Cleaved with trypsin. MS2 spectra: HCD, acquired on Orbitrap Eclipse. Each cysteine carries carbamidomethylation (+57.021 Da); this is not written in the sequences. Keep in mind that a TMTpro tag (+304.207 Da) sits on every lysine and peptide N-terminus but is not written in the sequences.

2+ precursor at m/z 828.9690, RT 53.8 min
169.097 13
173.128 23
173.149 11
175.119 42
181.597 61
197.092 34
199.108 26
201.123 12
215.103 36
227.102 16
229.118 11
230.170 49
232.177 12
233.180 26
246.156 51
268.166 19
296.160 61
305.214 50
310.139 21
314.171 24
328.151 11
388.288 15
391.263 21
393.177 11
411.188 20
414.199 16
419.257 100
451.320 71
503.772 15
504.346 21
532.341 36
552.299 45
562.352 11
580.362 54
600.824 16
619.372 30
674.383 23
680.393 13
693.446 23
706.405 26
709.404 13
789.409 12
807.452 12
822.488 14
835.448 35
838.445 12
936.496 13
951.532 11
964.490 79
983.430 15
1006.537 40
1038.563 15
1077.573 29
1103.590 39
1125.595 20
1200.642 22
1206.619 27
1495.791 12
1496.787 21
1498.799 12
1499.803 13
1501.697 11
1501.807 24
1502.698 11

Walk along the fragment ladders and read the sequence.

A precursor at m/z 828.9690 with charge 2+ means a neutral mass of 1655.923 Da.

y ladder as read from the C-terminus, with water plus a proton (19.018) as the base:
y1 451.320: +432.302 = K(+304.21)
y2 580.362: +129.042 = E
y3 693.446: +113.084 = L/I
y4 822.488: +129.042 = E
y5 951.532: +129.044 = E
y6 1038.563: +87.031 = S
y7 1125.595: +87.032 = S
From the end of the y ladder to the whole peptide (MH+): 531.34 = a gap (could be A + R, or L/I + N, or Q + V, after taking off the terminal +304.21, in either order)

b ions: N-terminus first, starting mass one proton (1.007):
b1 419.257: +418.250 = N with the terminal +304.21
b2 532.341: +113.084 = L/I
b3 619.372: +87.031 = S
b4 706.405: +87.033 = S
b5 835.448: +129.043 = E
b6 964.490: +129.042 = E
b7 1077.573: +113.083 = L/I
b8 1206.619: +129.046 = E
Remaining mass between the last b ion and MH+ - H2O: 432.30 = K(+304.21)

Record: peptide NLSSEELEK, matched; mass 1655.923 Da, calculated. Caveat: nothing in these steps tells L from I.

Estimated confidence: near certain, 99%
Fragment assignments: whole tag 305.214, a1 391.263, b1 419.257, y1 451.320, a2 504.346, b2 532.341, y2-H2O 562.352, y2 580.362, b3 619.372, y3 693.446, b4 706.405, a5 807.452, y4 822.488, b5 835.448, a6 936.496, y5 951.532, b6 964.490, y6 1038.563, b7 1077.573, y7 1125.595, b8 1206.619